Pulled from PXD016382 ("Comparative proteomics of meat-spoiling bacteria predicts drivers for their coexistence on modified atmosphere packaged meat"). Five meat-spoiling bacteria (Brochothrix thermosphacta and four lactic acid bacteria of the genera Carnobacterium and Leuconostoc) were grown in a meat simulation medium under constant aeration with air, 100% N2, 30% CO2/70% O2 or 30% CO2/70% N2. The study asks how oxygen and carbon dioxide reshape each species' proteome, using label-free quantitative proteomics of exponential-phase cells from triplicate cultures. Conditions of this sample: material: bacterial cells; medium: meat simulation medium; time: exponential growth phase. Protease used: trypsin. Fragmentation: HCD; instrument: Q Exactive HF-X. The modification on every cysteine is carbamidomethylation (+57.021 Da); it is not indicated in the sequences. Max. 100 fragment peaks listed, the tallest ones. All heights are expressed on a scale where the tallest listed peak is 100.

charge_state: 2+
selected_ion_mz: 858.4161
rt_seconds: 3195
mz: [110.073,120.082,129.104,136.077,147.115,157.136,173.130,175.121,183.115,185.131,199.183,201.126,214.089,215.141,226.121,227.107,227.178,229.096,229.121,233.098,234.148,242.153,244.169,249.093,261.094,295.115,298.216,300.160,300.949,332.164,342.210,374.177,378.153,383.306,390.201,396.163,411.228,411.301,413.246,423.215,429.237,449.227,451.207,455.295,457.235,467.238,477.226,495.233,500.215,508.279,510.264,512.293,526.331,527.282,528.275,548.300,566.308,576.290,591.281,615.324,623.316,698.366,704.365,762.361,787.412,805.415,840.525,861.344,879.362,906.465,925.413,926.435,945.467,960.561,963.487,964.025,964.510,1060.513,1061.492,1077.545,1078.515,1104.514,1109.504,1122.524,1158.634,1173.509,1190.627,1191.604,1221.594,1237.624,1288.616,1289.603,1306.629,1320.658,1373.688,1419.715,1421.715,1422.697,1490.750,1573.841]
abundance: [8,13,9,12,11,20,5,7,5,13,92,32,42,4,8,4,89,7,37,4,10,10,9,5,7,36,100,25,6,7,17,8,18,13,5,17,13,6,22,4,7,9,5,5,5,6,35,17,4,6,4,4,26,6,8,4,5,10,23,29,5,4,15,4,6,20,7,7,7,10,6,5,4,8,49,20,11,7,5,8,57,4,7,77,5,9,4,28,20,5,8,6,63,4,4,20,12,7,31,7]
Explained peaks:
147.115  y1 +K
244.169  y2 +P
508.279  y4 +YT
623.316  y5 +D
1122.524  y9
1221.594  y10 +V
1320.658  y11 +V
1421.715  y12 +T
295.115  b2 +FM(+15.99)
396.163  b3 +T
495.233  b4 +V
129.104  y1-H2O
1104.514  y9-H2O
332.164  b3-CH4SO
378.153  b3-H2O
477.226  b4-H2O
576.290  b5-H2O
467.238  a4
120.082  immonium F
136.077  immonium Y
Plausible peptides:
#1 FM(+15.99)TVVPSWEDYTPK, 0.99
Modifications: oxidation on M2; Error: +15.4 ppm; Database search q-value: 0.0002; Measured neutral mass: 1714.818 Da